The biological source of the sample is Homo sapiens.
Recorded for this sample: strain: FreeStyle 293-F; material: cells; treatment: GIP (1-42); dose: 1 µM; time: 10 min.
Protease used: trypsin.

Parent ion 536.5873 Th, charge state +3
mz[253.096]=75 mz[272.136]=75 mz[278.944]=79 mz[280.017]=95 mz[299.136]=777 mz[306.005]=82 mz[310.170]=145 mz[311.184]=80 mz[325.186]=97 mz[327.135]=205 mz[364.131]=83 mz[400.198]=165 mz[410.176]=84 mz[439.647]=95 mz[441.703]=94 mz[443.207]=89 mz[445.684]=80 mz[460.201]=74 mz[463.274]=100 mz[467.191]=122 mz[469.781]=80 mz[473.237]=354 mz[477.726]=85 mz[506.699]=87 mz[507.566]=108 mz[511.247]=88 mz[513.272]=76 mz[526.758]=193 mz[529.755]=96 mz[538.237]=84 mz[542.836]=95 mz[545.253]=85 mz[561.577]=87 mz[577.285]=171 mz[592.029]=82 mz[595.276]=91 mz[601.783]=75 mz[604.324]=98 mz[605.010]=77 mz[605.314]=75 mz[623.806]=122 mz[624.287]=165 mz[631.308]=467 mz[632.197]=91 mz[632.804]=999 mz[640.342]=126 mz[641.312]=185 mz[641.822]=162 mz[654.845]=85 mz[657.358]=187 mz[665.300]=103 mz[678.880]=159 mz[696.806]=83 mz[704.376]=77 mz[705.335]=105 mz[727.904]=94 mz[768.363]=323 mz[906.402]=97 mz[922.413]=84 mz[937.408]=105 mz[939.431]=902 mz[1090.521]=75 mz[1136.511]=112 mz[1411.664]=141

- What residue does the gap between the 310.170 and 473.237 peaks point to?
  A gap of 163.067 fits tyrosine (Y), residue mass 163.063.

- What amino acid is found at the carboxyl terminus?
  K, that is, lysine.

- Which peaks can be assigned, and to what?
    310.170 y2+ +YK
  473.237 y3+ +Y
  631.308 y5+ +AS
  768.363 y6+ +H
  441.703 y7++ +N
  939.431 y8+ +G
  526.758 y9++ +I
  577.285 y10++ +T
  641.312 y11++ +Q
  327.135 b2+ +YY
  922.413 y8-NH3+
  632.804 y11-NH3++
  538.237 b4-H2O+
  299.136 a2+
  410.176 internal NHAS

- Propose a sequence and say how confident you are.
  1) YYQTIGNHASYYK (0.99)